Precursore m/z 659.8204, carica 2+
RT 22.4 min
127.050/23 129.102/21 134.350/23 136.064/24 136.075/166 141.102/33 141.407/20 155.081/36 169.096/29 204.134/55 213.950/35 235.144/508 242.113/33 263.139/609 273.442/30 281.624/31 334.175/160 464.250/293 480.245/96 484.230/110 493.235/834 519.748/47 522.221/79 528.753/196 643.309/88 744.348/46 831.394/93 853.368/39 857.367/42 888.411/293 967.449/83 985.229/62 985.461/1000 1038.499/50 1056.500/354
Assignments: 204.134 y2 | 480.245 y4 | 643.309 y5 | 831.394 y7 | 888.411 y8 | 985.461 y9 | 493.235 y9++ | 1056.500 y10 | 528.753 y10++ | 263.139 b2 | 334.175 b3 | 129.102 y1-H2O | 967.449 y9-H2O | 484.230 y9-H2O++ | 1038.499 y10-H2O | 519.748 y10-H2O++ | 235.144 a2 | 141.102 int. AP-CO | 155.081 int. PG | 169.096 int. AP | 242.113 int. PGS | 136.075 immonium Y
Proposed sequence: VYAPGSTYP[Oxidation]YGK (0.70)

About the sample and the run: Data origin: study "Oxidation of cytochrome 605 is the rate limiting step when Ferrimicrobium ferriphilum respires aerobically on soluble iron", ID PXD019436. The sample under study is from Ferrimicrobium acidiphilum DSM 19497. Conditions of this sample: strain: DSM 19497; material: cells. Protease for the digest: trypsin. How were the spectra acquired? On Orbitrap Fusion, using HCD.